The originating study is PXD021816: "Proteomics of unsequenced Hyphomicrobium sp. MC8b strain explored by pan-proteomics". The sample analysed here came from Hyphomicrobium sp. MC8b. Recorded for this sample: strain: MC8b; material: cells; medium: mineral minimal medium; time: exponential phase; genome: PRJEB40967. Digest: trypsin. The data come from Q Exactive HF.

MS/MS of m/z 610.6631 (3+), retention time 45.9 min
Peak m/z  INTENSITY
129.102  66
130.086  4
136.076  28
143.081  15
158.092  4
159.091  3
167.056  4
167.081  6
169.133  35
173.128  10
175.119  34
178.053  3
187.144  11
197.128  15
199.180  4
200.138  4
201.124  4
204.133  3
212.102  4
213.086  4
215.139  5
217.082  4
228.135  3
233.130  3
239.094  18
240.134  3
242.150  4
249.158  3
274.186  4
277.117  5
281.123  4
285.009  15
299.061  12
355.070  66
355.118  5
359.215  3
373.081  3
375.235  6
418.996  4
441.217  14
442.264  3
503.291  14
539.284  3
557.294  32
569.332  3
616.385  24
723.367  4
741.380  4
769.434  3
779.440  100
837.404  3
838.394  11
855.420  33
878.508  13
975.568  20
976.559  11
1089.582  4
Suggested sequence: KIEADPSNPVYLQTVR 99%
Modified residues: none
Chemical formula: C81H132N22O26
Calculated monoisotopic mass: 1828.9683 Da
Explained intensity: 57%
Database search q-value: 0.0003
Assigned peaks: y6 = 779.440, internal PV-CO = 169.133, y1 = 175.119, b8 = 855.420, b5 = 557.294, immonium Y = 136.076, y5 = 616.385, y8 = 975.568, internal PV = 197.128, y4 = 503.291, y7 = 878.508, b8-NH3 = 838.394, internal TV-CO = 173.128, y3 = 375.235, y2 = 274.186, internal NP = 212.102, y1-NH3 = 158.092, b7 = 741.380, internal DP = 213.086, b7-H2O = 723.367, internal LQ = 242.150, internal TV = 201.124, b8-H2O = 837.404, b4 = 442.264, b5-H2O = 539.284